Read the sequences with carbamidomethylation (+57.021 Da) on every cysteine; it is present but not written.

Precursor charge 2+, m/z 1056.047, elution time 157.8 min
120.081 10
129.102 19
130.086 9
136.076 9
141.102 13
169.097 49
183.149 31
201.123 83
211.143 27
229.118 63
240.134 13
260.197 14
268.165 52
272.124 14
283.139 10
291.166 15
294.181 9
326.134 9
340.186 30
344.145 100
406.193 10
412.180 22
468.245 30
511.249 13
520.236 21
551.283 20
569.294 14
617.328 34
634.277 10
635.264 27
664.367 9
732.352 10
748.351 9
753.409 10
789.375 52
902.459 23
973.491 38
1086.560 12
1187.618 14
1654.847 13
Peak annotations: 344.145 -> b3; 201.123 -> a2; 229.118 -> b2; 789.375 -> y8; 973.491 -> y10; 617.328 -> y6; 183.149 -> int. IP-CO; 340.186 -> int. PLE; 468.245 -> int. PLEQ; 211.143 -> int. IP; 902.459 -> y9; 129.102 -> y1-H2O; 260.197 -> y2; 569.294 -> int. PLEQT; 1187.618 -> y12; 1654.847 -> y16; 732.352 -> y7; 130.086 -> y1-NH3; 326.134 -> b3-H2O
Candidates, best first: {"DLDIPLEQTIAIGDGANDLK": 0.99}
Elemental formula: C91H151N23O34 | Monoisotopic mass: 2110.0794 Da | Explained intensity: 63% | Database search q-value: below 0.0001 | Organism: Proteus mirabilis

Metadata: Species in the dataset: Candida albicans and Proteus mirabilis HI4320. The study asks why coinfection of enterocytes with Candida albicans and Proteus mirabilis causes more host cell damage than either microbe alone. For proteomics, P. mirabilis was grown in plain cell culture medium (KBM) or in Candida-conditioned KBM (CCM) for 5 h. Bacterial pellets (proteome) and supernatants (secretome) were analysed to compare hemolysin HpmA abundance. The sample: strain: HI4320; medium: KBM cell culture medium; treatment: none (unconditioned medium); time: 5 h. Digestion was done with trypsin. Spectra from Q Exactive HF.